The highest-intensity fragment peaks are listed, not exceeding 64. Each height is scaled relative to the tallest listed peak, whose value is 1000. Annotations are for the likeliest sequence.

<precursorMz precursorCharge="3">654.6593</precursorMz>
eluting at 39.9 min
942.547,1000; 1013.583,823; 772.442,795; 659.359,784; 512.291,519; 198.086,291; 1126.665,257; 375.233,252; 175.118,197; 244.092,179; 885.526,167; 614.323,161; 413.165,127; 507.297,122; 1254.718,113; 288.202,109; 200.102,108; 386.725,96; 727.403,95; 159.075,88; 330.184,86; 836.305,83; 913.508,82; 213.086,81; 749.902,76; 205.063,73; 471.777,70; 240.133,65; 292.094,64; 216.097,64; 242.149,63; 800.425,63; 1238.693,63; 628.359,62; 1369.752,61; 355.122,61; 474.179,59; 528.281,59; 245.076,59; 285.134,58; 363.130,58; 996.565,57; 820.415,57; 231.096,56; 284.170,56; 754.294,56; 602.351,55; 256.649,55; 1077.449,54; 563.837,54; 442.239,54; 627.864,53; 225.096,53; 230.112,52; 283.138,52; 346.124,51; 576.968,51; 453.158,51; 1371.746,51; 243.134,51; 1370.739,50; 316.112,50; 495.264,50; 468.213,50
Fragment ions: y8 942.547, y9 1013.583, y6 772.442, y5 659.359, y4 512.291, b3-H2O 198.086, y10 1126.665, y3 375.233, y1 175.118, int. DQ 244.092, y7 885.526, y9++ 507.297, y11 1254.718, y2 288.202, y6++ 386.725, b2 159.075, y5++ 330.184, b8 836.305, int. TQ[+0.9840]-H2O 213.086, y13++ 749.902, int. GM[+15.9949] 205.063, y8++ 471.777, int. SGM[+15.9949] 292.094, b3 216.097, int. QL 242.149, y14++ 800.425, y12 1369.752, int. TQ[+0.9840]DQ 474.179, int. Q[+0.9840]D 245.076, int. FH 285.134, b4 363.130, y9-NH3 996.565, int. TQ[+0.9840] 231.096, y4++ 256.649, b11 1077.449, y10++ 563.837, y11++ 627.864, int. HS 225.096, int. TQ[+0.9840]D 346.124, y4-NH3 495.264
Sequence: ASGM[+15.9949]TQ[+0.9840]DQLAGILFHSLR
Est. probability: 60%
Also possible: ASGM[+15.9949]TQDQ[+0.9840]LAGILFHSLR (40%)
The fragments leave the site open.
Protein's organism: Flavobacterium johnsoniae

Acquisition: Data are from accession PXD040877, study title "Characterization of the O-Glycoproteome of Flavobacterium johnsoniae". The sample was sourced from Flavobacterium johnsoniae UW101. Experimental condition: strain: UW101; material: soluble fraction; extract: SDS-PAGE gel bands, trypsin digest. The peptides result from digestion with trypsin. The mass spectrometer used for acquisition was Orbitrap Fusion Lumos.